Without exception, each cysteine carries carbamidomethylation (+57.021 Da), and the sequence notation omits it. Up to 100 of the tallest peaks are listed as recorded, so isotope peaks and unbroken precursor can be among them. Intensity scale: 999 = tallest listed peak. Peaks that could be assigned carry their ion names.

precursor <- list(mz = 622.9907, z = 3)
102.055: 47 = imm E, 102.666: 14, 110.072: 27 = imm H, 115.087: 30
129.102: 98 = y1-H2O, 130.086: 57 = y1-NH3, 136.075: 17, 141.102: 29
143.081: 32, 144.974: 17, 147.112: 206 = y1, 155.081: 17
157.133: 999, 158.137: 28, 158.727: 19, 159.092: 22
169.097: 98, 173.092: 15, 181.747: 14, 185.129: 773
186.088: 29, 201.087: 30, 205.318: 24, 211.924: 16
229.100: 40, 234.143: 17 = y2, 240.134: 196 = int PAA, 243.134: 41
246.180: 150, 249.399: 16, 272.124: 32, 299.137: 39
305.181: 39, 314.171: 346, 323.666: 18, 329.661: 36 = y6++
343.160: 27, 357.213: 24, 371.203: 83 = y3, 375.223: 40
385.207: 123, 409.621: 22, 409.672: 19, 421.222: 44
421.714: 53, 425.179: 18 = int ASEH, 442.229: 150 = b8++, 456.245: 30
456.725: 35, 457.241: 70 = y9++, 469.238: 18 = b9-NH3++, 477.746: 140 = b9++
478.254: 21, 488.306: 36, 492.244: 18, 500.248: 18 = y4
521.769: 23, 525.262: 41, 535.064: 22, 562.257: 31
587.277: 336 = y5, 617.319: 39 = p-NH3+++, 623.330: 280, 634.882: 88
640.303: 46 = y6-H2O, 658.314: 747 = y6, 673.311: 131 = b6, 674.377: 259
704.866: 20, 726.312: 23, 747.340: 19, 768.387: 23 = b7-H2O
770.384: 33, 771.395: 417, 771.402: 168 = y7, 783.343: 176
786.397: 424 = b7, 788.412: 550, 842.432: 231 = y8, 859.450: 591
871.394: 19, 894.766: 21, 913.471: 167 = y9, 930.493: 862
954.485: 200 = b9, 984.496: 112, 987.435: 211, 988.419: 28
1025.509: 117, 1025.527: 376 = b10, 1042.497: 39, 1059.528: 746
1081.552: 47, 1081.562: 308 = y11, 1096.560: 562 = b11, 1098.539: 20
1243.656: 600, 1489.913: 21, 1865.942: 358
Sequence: DSDNKILPAAALASEHSK
Reliability: very strong
Formula: C79H131N23O29
Theoretical neutral mass: 1865.9483 Da
Error: +1.1 ppm
Bond coverage: 12 of 17
From protein: E3 ubiquitin-protein ligase RBBP6 (RBBP6, Q7Z6E9)
Residues: 431-448
Taxon: Homo sapiens
Neutral mass: 1865.950 Da
Order taken from the database: D1-I6

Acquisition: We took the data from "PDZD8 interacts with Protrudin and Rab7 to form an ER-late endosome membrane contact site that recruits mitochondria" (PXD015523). The sample analysed here came from Homo sapiens. The sample: strain: HCT116; material: cells; treatment: DSP crosslinking; extract: immunoprecipitation, on-bead tryptic digest. enzyme=trypsin. Acquisition instrument: Q Exactive Plus. These are deconvoluted peaks, so an ion of higher charge, the precursor included, can appear at its 1+ m/z.